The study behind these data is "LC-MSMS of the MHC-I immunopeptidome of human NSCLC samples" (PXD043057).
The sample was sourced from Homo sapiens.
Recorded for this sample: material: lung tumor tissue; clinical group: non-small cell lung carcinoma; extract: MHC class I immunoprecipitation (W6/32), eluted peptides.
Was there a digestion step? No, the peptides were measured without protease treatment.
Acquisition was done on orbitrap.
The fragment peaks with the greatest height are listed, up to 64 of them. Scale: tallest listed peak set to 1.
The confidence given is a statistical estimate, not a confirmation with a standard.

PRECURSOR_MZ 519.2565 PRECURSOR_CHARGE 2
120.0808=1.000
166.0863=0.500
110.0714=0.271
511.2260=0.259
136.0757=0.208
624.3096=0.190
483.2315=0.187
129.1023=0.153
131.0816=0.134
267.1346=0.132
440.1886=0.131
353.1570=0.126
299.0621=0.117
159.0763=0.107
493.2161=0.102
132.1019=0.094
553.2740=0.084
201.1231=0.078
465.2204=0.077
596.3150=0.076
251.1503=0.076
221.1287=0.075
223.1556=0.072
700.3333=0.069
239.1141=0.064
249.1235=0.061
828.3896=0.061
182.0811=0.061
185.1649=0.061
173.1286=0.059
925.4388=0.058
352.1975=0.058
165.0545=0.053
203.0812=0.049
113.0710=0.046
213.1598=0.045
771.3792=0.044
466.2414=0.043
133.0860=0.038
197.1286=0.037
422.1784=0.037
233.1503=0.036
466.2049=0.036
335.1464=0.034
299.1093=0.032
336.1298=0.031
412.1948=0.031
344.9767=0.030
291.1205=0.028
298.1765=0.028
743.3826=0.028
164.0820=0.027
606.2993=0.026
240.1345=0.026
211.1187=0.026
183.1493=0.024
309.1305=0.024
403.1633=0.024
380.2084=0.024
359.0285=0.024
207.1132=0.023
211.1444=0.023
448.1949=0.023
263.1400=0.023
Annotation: 166.0863 (y1 +F); 267.1346 (y2 +T); 159.0763 (b2 +AS); 511.2260 (b5 +NTH); 624.3096 (b6 +I); 771.3792 (b7 +F); 249.1235 (y2-H2O); 493.2161 (b5-H2O); 606.2993 (b6-H2O); 131.0816 (a2); 483.2315 (a5); 596.3150 (a6); 743.3826 (a7); 211.1187 (int. TH-CO); 223.1556 (int. HI-CO); 239.1141 (int. TH); 251.1503 (int. HI); 335.1464 (int. NTH-H2O); 352.1975 (int. THI); 353.1570 (int. NTH); 440.1886 (int. SNTH); 466.2414 (int. NTHI); 110.0714 (H immonium); 120.0808 (F immonium)
Top candidate: ASNTHIFTF
Est. probability: 99%
Other possibilities: -
Formula: C48H68N12O14
Theoretical neutral mass: 1036.4978 Da
Precursor error: +0.6 ppm
Bond coverage: 5 of 8
Source protein: T-box transcription factor TBX21 (TBX21, Q9UL17)
Location: 286-294
Protein's organism: Homo sapiens
Order not fixed by the main ion series: A1-S2, N3-H5